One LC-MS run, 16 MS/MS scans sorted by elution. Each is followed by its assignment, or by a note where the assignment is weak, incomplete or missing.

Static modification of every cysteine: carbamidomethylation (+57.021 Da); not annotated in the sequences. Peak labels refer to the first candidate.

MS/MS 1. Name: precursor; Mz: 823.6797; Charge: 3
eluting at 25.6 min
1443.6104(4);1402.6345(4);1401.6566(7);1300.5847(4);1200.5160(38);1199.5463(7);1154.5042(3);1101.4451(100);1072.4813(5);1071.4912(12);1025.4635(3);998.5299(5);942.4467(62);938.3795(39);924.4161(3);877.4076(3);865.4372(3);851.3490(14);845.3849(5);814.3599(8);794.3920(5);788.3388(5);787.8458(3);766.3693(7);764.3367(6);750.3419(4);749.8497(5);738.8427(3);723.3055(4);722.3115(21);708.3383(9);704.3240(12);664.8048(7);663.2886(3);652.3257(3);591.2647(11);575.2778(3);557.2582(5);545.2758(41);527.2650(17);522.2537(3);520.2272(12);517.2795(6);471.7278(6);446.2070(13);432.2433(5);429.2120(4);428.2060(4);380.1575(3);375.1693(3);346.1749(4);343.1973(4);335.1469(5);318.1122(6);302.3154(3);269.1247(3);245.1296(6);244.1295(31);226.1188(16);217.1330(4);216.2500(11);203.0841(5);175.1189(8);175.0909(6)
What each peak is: 1154.5042 y20++, 1200.5160 b11+, 1443.6104 b13+, 244.1295 y2-H2O+
Match: CTSTAPPDCPIENCKVCSEDK with an M+1 precursor (confidence 25%); something unlisted (confidence 75%)

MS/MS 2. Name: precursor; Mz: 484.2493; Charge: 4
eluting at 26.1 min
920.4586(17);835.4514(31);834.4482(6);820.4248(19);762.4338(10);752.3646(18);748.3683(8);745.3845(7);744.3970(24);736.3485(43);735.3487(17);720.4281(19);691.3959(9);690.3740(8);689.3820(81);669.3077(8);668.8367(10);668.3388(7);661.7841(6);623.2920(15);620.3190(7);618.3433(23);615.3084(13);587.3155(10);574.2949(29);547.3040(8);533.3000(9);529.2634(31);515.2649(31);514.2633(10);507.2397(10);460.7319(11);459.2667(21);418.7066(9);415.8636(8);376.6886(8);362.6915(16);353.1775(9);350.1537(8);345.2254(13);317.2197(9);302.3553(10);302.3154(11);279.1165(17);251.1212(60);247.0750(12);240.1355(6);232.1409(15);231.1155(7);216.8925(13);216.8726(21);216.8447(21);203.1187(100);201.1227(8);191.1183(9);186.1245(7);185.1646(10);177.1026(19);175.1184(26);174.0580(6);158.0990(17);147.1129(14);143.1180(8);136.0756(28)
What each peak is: 175.1184 y1+, 232.1409 y2+, 345.2254 y3+, 459.2667 y4+, 574.2949 y5+, 744.3970 y7+, 514.2633 b4+, 615.3084 b5+, 752.3646 b6+, 376.6886 b6++, 920.4586 b8+, 460.7319 b8++, 529.2634 b9++, 353.1775 b9+++, 623.2920 b11++, 415.8636 b11+++, 735.3487 b6-NH3+, 587.3155 a5+, 515.2649 b4+ isotope, 736.3485 b6-NH3+ isotope
Match: DRIETHPAHMGLDNLGR with an M+2 precursor (confidence 90%)

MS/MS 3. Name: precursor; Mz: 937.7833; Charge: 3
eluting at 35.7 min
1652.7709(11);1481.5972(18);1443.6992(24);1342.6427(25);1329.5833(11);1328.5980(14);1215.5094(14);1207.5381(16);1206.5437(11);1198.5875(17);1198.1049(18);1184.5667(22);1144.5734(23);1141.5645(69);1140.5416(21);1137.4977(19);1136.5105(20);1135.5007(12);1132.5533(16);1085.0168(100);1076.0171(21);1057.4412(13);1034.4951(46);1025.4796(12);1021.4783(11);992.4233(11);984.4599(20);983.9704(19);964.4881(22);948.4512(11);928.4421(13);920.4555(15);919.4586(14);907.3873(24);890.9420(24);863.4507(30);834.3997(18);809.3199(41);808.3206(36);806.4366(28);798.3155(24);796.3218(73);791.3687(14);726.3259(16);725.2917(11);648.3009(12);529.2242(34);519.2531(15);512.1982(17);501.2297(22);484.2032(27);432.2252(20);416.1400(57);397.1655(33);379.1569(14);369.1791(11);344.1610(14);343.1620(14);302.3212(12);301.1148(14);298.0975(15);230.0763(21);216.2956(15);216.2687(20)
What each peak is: 806.4366 y8+, 863.4507 y9+, 432.2252 y9++, 964.4881 y10+, 1184.5667 y12+, 1342.6427 y14+, 1443.6992 y15+, 834.3997 y17++, 890.9420 y18++, 948.4512 y19++, 983.9704 y20++, 1034.4951 y21++, 1085.0168 y22++, 1141.5645 y23++, 1198.1049 y24++, 301.1148 b3+, 416.1400 b4+, 529.2242 b5+, 1025.4796 y21-H2O++, 1076.0171 y22-H2O++, 1132.5533 y23-H2O++, 512.1982 b5-NH3+, 726.3259 b7-NH3+, 501.2297 a5+, 230.0763 internal ND, 343.1620 internal NDL
Match: DANDLLTTADLSHTGTGYTGPPSHAAAR with an M+1 precursor (confidence 99%)

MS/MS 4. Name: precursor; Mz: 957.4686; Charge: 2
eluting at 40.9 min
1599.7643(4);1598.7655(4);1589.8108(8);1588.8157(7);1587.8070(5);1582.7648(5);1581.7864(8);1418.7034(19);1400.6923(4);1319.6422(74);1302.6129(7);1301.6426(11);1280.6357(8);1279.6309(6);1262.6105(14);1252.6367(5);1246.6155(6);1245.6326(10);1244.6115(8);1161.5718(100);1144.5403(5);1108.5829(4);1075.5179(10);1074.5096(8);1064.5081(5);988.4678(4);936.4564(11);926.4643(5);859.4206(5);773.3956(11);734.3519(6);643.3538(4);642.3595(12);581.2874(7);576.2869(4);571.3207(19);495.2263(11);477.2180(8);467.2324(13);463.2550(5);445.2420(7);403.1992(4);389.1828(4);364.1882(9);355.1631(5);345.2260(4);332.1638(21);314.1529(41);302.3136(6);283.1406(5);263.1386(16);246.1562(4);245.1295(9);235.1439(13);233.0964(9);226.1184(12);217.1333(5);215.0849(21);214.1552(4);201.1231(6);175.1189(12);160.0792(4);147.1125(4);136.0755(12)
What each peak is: 175.1189 y1+, 246.1562 y2+, 345.2260 y3+, 571.3207 y5+, 642.3595 y6+, 773.3956 y7+, 936.4564 y8+, 1064.5081 y9+, 1161.5718 y10+, 581.2874 y10++, 1262.6105 y11+, 1319.6422 y12+, 1418.7034 y13+, 1581.7864 y14+, 233.0964 b2+, 332.1638 b3+, 495.2263 b4+, 1144.5403 y10-NH3+, 1244.6115 y11-H2O+, 1301.6426 y12-H2O+, 1302.6129 y12-NH3+, 1400.6923 y13-H2O+, 215.0849 b2-H2O+, 314.1529 b3-H2O+, 477.2180 b4-H2O+, 576.2869 b5-H2O+, 734.3519 b7-H2O+, 467.2324 a4+, 201.1231 internal TV, 226.1184 internal PQ, 235.1439 internal VY-CO, 263.1386 internal VY, 364.1882 internal TVY, 389.1828 internal PQY, 463.2550 internal TVYV, 136.0755 immonium Y
Match: MTVYVGTPQYMAPEVAR with an M+1 precursor (confidence 99%)

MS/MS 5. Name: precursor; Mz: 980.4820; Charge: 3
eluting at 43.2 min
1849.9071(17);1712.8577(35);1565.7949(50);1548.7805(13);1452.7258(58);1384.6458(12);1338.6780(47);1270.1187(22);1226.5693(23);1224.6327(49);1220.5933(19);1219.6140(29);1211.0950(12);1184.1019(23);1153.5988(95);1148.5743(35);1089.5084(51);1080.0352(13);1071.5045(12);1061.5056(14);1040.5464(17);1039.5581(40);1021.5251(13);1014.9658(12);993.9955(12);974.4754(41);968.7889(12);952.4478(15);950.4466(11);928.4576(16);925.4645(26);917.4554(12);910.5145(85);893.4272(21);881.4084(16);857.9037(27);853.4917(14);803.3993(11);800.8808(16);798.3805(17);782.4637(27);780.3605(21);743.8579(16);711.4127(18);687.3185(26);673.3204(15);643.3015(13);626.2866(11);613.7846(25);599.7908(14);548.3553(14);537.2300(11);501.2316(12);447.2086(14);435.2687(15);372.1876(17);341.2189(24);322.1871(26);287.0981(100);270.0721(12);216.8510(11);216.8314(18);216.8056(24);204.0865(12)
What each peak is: 322.1871 y2+, 435.2687 y3+, 548.3553 y4+, 711.4127 y5+, 782.4637 y6+, 853.4917 y7+, 910.5145 y8+, 1039.5581 y9+, 1153.5988 y10+, 1224.6327 y11+, 1338.6780 y12+, 1452.7258 y13+, 1565.7949 y14+, 1712.8577 y15+, 1849.9071 y16+, 925.4645 y16++, 993.9955 y17++, 1080.0352 y19++, 1148.5743 y20++, 1184.1019 y21++, 1219.6140 y22++, 1270.1187 y23++, 287.0981 b3+, 501.2316 b5+, 643.3015 b7+, 780.3605 b8+, 881.4084 b9+, 952.4478 b10+, 1089.5084 b11+, 1226.5693 b12+, 613.7846 b12++, 687.3185 b13++, 743.8579 b14++, 800.8808 b15++, 857.9037 b16++, 893.4272 b17++, 950.4466 b18++, 1014.9658 b19++, 1548.7805 y14-NH3+, 1211.0950 y22-NH3++, 270.0721 b3-NH3+, 626.2866 b7-NH3+, 1071.5045 b11-H2O+, 1061.5056 a11+, 974.4754 prec-NH3+++, 447.2086 internal HTAH
Match: GNDLTAAHTAHHFLNNANEGAAYLIFR with an M+1 precursor (confidence 99%)

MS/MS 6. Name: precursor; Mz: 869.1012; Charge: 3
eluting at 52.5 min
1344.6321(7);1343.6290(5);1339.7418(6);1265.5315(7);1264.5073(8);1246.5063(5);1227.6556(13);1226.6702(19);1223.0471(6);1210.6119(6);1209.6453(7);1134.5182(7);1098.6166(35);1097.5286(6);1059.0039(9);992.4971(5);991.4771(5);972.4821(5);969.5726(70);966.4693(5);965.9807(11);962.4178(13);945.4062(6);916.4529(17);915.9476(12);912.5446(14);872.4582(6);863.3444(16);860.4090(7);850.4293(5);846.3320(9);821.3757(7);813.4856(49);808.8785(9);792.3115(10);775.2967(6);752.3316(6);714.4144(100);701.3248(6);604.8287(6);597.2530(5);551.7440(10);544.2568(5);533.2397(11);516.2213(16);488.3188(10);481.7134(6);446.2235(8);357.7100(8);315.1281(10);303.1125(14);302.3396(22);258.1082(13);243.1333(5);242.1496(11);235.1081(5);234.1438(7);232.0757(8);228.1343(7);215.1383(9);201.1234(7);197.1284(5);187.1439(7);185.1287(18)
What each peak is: 488.3188 y4+, 714.4144 y6+, 357.7100 y6++, 813.4856 y7+, 912.5446 y8+, 969.5726 y9+, 1098.6166 y10+, 1226.6702 y11+, 1339.7418 y12+, 235.1081 b2+, 792.3115 b8+, 863.3444 b9+, 962.4178 b10+, 1264.5073 b13+, 1209.6453 y11-NH3+, 604.8287 y11-H2O++, 775.2967 b8-NH3+, 846.3320 b9-NH3+, 945.4062 b10-NH3+, 1246.5063 b13-H2O+, 185.1287 internal AL, 197.1284 internal VP, 201.1234 internal TV, 232.0757 internal CA, 242.1496 internal LQ, 258.1082 internal QE, 303.1125 internal CAA, 315.1281 internal QEG
Match: FSGNEDAAAVCAALQEGVVPETVLR with an M+2 precursor (confidence 99%)

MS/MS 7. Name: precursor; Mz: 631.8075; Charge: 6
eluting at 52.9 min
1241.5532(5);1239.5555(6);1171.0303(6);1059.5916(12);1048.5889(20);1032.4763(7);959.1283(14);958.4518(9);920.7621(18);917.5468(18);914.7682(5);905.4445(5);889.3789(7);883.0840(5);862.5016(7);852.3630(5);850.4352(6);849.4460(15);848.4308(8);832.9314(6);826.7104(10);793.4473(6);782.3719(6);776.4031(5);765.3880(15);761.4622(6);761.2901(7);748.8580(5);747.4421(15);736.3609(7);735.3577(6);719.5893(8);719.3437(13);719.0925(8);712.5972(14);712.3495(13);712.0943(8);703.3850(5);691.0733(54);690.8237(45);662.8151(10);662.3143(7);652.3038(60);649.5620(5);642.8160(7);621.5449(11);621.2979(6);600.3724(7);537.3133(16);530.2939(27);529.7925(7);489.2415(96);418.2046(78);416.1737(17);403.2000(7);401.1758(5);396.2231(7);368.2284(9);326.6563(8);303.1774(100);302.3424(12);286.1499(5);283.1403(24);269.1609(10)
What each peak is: 303.1774 y3+, 418.2046 y4+, 489.2415 y5+, 652.3038 y6+, 326.6563 y6++, 765.3880 y7+, 416.1737 b3+, 761.2901 b6+, 889.3789 b7+, 1171.0303 b20++, 1239.5555 b21++, 826.7104 b21+++, 920.7621 b24+++, 958.4518 b25+++, 286.1499 y3-NH3+, 401.1758 y4-NH3+, 283.1403 internal PAN, 396.2231 internal PANI
Match: FMHSEEKPDTELEEFAHLGIHPANIFLYADGAR with an M+1 precursor (confidence 85%); something unlisted (confidence 15%)

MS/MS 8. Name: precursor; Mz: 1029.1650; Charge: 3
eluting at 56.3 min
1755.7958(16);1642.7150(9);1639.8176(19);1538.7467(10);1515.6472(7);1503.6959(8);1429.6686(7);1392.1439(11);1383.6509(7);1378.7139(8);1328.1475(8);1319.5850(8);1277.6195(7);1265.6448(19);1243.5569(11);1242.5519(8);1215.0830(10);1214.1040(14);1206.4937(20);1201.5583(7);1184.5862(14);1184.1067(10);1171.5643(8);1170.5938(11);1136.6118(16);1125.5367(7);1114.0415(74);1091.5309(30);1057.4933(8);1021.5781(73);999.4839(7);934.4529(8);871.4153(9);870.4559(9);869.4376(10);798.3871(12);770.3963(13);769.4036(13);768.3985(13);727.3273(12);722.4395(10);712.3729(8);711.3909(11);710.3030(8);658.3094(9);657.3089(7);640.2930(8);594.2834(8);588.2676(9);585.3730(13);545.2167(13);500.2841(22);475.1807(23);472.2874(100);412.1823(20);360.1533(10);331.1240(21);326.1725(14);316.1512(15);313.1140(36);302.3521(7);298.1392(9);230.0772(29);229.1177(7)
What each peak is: 472.2874 y4+, 585.3730 y5+, 722.4395 y6+, 1021.5781 y9+, 1136.6118 y10+, 1265.6448 y11+, 1378.7139 y12+, 1538.7467 y13+, 1639.8176 y14+, 934.4529 y16++, 1114.0415 y19++, 1170.5938 y20++, 1214.1040 y21++, 1328.1475 y23++, 230.0772 b2+, 331.1240 b3+, 545.2167 b5+, 658.3094 b6+, 313.1140 b3-H2O+, 412.1823 b4-H2O+, 640.2930 b6-H2O+, 727.3273 b7-H2O+, 229.1177 internal DL, 298.1392 internal DTV-H2O, 316.1512 internal DTV, 360.1533 internal PFD, 475.1807 internal PFDD, 588.2676 internal PFDDI
Match: NDTVDLSLPFDDITCIEDPTTHIPISR with an M+1 precursor (confidence 99%)

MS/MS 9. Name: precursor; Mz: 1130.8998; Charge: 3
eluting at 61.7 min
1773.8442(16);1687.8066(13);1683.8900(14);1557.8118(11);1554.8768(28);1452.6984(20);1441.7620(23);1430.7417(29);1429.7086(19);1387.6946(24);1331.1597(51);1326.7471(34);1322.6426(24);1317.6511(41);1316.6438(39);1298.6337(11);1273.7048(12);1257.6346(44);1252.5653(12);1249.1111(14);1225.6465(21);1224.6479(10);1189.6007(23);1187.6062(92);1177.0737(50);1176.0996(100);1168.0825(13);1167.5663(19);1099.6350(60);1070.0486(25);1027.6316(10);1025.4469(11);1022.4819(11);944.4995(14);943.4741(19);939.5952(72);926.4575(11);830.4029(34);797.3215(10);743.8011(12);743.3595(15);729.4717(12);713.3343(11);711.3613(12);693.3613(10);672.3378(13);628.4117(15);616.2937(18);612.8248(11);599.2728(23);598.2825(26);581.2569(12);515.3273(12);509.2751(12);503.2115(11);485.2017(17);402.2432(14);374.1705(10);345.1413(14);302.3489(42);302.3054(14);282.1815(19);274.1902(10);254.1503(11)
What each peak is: 274.1902 y2+, 402.2432 y3+, 515.3273 y4+, 628.4117 y5+, 729.4717 y6+, 939.5952 y8+, 1099.6350 y9+, 1326.7471 y11+, 1441.7620 y12+, 1554.8768 y13+, 1683.8900 y14+, 1070.0486 y18++, 1176.0996 y20++, 1257.6346 y21++, 1331.1597 y22++, 1387.6946 y23++, 616.2937 b6+, 1167.5663 y20-NH3++, 1249.1111 y21-NH3++, 1322.6426 y22-NH3++, 254.1503 b3-H2O+, 598.2825 b6-H2O+, 599.2728 b6-NH3+, 711.3613 b7-H2O+, 1022.4819 b9-NH3+, 345.1413 internal NTE
Match: LSANTEIFYPDFGNHELDNICPLTLIQVR with an M+1 precursor (confidence 99%)

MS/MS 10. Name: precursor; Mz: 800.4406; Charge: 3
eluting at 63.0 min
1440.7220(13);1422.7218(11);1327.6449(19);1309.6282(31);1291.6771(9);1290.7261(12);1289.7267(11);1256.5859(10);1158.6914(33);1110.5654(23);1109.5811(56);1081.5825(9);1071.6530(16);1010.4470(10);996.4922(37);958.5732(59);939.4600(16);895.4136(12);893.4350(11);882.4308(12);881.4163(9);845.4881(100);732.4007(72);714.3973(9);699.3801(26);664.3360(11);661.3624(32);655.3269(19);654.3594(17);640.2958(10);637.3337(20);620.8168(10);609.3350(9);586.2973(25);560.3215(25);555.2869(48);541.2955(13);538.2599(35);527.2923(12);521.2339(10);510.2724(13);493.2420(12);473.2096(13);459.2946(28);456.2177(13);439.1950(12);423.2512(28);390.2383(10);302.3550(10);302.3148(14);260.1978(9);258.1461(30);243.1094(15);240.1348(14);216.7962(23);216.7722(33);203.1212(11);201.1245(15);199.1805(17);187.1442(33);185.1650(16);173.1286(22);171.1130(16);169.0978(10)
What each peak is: 260.1978 y2+, 560.3215 y4+, 661.3624 y5+, 732.4007 y6+, 845.4881 y7+, 423.2512 y7++, 958.5732 y8+, 1071.6530 y9+, 1158.6914 y10+, 1289.7267 y11+, 171.1130 b2+, 258.1461 b3+, 939.4600 b10+, 996.4922 b11+, 1109.5811 b12+, 555.2869 b12++, 620.8168 b13++, 1327.6449 b14+, 664.3360 b14++, 1440.7220 b15+, 714.3973 y6-H2O+, 240.1348 b3-H2O+, 1309.6282 b14-H2O+, 655.3269 b14-H2O++, 1422.7218 b15-H2O+, 1081.5825 a12+, 173.1286 internal LS-CO, 201.1245 internal LS, 1290.7261 y11+ isotope
Match: GLSIVGHSMGGLMSLILATHYLK with an M+1 precursor (confidence 99%)

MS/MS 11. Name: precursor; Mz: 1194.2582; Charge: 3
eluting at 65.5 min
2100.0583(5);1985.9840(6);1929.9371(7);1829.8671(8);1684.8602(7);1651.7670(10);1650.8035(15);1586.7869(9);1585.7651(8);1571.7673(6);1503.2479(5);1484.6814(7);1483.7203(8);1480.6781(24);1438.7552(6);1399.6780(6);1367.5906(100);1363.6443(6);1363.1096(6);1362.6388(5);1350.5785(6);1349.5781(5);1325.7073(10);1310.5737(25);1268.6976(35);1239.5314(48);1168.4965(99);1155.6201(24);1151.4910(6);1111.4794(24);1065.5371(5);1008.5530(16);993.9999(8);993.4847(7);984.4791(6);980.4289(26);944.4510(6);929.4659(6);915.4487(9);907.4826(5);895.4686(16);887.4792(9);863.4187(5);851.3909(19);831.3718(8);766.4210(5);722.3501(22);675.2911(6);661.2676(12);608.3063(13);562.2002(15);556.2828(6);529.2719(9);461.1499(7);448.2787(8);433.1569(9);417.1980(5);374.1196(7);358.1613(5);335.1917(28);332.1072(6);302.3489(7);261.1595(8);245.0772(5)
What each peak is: 335.1917 y3+, 448.2787 y4+, 608.3063 y5+, 722.3501 y6+, 851.3909 y7+, 980.4289 y8+, 1111.4794 y9+, 1168.4965 y10+, 1239.5314 y11+, 1310.5737 y12+, 1367.5906 y13+, 1480.6781 y14+, 1650.8035 y16+, 556.2828 b5+, 766.4210 b7+, 895.4686 b8+, 1008.5530 b9+, 1155.6201 b10+, 1268.6976 b11+, 1829.8671 b16+, 915.4487 b16++, 1985.9840 b18+, 993.4847 b18++, 417.1980 y7-H2O++, 1151.4910 y10-NH3+, 1349.5781 y13-H2O+, 1350.5785 y13-NH3+, 675.2911 y13-H2O++, 1503.2479 y28-H2O++, 1438.7552 b13-H2O+, 984.4791 b18-H2O++, 245.0772 internal DE, 261.1595 internal FL, 332.1072 internal SDE, 358.1613 internal EEV, 374.1196 internal DEE, 433.1569 internal TSDE, 461.1499 internal SDEE
Match: TFLHGPLELFITSDEEVGLLGAAGMEENCLTSK with an M+2 precursor (confidence 99%)

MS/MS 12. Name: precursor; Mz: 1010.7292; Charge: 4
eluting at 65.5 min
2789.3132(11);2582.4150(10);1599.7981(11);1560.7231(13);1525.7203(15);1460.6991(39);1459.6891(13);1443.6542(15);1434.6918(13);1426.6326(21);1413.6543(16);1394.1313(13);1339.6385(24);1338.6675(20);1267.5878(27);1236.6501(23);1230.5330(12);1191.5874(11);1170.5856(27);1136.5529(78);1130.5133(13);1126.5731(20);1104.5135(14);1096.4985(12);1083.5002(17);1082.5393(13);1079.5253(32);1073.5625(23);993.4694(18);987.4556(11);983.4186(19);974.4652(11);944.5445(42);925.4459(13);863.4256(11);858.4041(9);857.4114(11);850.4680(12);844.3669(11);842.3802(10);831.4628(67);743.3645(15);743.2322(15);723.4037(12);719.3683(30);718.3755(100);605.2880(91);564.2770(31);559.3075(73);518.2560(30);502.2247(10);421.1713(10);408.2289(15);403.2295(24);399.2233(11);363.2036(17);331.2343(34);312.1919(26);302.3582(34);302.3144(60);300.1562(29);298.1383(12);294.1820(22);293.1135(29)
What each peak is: 403.2295 y3+, 518.2560 y4+, 605.2880 y5+, 718.3755 y6+, 831.4628 y7+, 944.5445 y8+, 1236.6501 y10+, 298.1383 b3-NH3+, 723.4037 b7-H2O+
Match: EKGEALISDLCNCINNFHINCQTAYEILLSDVER with an M+1 precursor (confidence 30%); EKGEALISDLCN(+0.98)CINNFHINCQTAYEILLSDVER (confidence 5%); EKGEALISDLCNCINN(+0.98)FHINCQTAYEILLSDVER (confidence 5%); EKGEALISDLCNCINNFHIN(+0.98)CQTAYEILLSDVER (confidence 5%); something unlisted (confidence 55%)
The 1 Da shift has two readings: isotope or deamidation.

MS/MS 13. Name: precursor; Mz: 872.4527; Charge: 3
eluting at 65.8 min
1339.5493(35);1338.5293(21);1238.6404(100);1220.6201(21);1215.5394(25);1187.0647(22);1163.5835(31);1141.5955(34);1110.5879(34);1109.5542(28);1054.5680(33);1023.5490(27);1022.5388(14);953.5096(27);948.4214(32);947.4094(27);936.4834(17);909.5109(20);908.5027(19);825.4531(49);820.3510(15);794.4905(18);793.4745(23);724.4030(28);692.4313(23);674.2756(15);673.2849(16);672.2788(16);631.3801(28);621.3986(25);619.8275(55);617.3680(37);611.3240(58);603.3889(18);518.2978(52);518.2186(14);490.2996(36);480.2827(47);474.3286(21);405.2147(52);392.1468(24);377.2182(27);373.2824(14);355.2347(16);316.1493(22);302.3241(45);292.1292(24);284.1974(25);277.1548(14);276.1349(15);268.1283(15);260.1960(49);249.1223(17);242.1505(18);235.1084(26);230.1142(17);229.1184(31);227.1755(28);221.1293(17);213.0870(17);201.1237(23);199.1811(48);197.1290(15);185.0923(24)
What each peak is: 260.1960 y2+, 480.2827 y4+, 611.3240 y5+, 724.4030 y6+, 825.4531 y7+, 953.5096 y8+, 1054.5680 y9+, 1141.5955 y10+, 1238.6404 y11+, 619.8275 y11++, 227.1755 b2+, 284.1974 b3+, 355.2347 b4+, 518.2978 b5+, 631.3801 b6+, 936.4834 y8-NH3+, 1220.6201 y11-H2O+, 199.1811 a2+, 490.2996 a5+, 603.3889 a6+, 185.0923 internal PS, 201.1237 internal SL, 213.0870 internal DP, 229.1184 internal VE, 230.1142 internal TQ, 235.1084 internal AY, 242.1505 internal LGA, 277.1548 internal YI, 292.1292 internal GAY, 316.1493 internal VES, 405.2147 internal LGAY
Match: ILGAYIVESLDSDPSTQTIMGYLK with an M+1 precursor (confidence 99%)

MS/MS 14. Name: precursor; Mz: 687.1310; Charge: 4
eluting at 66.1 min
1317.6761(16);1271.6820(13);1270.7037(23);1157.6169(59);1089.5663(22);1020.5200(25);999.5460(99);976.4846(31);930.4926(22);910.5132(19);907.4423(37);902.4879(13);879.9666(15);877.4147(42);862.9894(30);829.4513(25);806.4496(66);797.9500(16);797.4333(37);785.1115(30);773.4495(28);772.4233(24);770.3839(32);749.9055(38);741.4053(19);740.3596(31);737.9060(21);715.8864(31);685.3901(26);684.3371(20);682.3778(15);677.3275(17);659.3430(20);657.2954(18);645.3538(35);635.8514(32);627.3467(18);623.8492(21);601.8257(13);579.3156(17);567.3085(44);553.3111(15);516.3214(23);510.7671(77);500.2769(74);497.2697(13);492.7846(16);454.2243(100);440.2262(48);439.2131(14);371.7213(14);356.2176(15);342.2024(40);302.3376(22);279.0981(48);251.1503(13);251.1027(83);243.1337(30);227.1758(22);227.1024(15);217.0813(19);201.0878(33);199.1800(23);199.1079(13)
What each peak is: 645.3538 y5+, 773.4495 y6+, 902.4879 y7+, 999.5460 y8+, 500.2769 y8++, 1157.6169 y10+, 579.3156 y10++, 1270.7037 y11+, 635.8514 y11++, 685.3901 y12++, 749.9055 y13++, 806.4496 y14++, 862.9894 y15++, 785.1115 y20+++, 279.0981 b2+, 657.2954 b5+, 770.3839 b6+, 907.4423 b7+, 454.2243 b7++, 1020.5200 b8+, 510.7671 b8++, 567.3085 b9++, 623.8492 b10++, 737.9060 b12++, 627.3467 y5-H2O+, 741.4053 y13-NH3++, 251.1027 a2+, 682.3778 prec-H2O++++, 199.1079 internal TP, 199.1800 internal LI-CO, 227.1024 internal PE, 227.1758 internal LI, 243.1337 internal LE, 251.1503 internal IH, 342.2024 internal LEV, 356.2176 internal ILE
Match: DYIHQLHLILEVLGTPEKELLDR with an M+1 precursor (confidence 99%)

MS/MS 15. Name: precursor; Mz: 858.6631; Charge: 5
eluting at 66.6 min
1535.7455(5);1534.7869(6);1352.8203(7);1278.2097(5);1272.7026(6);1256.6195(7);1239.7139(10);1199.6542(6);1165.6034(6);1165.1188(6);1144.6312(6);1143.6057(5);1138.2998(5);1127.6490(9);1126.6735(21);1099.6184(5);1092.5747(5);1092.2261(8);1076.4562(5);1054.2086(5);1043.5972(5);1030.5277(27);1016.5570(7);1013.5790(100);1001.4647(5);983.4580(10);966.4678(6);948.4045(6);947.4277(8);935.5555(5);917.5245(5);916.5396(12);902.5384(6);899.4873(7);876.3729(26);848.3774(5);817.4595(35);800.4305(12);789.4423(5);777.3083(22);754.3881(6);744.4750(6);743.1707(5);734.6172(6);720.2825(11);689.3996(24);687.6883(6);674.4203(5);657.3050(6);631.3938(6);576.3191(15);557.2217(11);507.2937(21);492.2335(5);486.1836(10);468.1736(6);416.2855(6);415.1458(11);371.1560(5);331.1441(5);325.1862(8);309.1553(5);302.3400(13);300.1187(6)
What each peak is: 416.2855 y4+, 576.3191 y5+, 689.3996 y6+, 817.4595 y7+, 916.5396 y8+, 1013.5790 y9+, 507.2937 y9++, 1126.6735 y10+, 1352.8203 y12+, 935.5555 y17++, 371.1560 b4+, 486.1836 b5+, 557.2217 b6+, 720.2825 b7+, 777.3083 b8+, 876.3729 b9+, 947.4277 b10+, 1076.4562 b11+, 1054.2086 b30+++, 800.4305 y7-NH3+, 899.4873 y8-NH3+, 468.1736 b5-H2O+, 848.3774 a9+, 300.1187 internal PSD, 325.1862 internal PVQ, 331.1441 internal LCG, 415.1458 internal PSDD, 631.3938 internal PVLHAL
Match: APSDDAYGVAESEMLDALKKEPVPVLHALLLPVQLCGVLK with an M+3 precursor (confidence 90%)

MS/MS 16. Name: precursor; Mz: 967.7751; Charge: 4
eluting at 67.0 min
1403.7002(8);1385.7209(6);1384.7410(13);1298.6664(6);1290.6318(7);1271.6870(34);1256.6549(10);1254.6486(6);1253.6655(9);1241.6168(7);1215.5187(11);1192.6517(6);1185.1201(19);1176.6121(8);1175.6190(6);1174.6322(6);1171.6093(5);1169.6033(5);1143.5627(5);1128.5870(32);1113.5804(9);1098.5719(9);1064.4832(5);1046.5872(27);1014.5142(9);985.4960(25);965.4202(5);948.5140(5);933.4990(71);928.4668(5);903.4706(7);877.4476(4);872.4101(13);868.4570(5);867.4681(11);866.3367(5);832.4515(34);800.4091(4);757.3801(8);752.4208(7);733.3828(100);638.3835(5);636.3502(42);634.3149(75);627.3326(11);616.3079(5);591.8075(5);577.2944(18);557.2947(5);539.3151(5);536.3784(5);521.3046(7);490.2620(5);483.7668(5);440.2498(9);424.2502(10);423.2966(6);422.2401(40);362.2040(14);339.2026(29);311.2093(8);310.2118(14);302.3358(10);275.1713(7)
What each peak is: 275.1713 y3+, 362.2040 y4+, 490.2620 y5+, 577.2944 y6+, 634.3149 y7+, 733.3828 y8+, 832.4515 y9+, 933.4990 y10+, 1046.5872 y11+, 1174.6322 y12+, 1271.6870 y13+, 636.3502 y13++, 1128.5870 y22++, 536.3784 b5+, 616.3079 y7-H2O+, 1176.6121 y23-NH3++, 310.2118 internal PIV, 339.2026 internal LPQ, 423.2966 internal IPIV, 440.2498 internal PQIT, 539.3151 internal PQITV, 638.3835 internal PQITVV
Match: LIPIVN(+0.98)SLQDVFSAIGQDKTNIDLPQITVVGSQSAGK with an M+1 precursor (confidence 55%); LIPIVNSLQDVFSAIGQDKTNIDLPQITVVGSQSAGK with an M+2 precursor (confidence 15%); LIPIVNSLQ(+0.98)DVFSAIGQDKTNIDLPQITVVGSQSAGK with an M+1 precursor (confidence 15%)
The 1 Da shift has two readings: isotope or deamidation.

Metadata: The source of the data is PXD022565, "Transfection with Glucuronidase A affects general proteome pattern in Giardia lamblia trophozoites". Origin (species): Giardia duodenalis assemblage B. Experimental condition: strain: WBC6; material: trophozoites; genotype: wild type (untransfected); medium: modified TYI-S-33. Cleaved with trypsin. Instrument used: Q Exactive HF. Fragmentation used: HCD.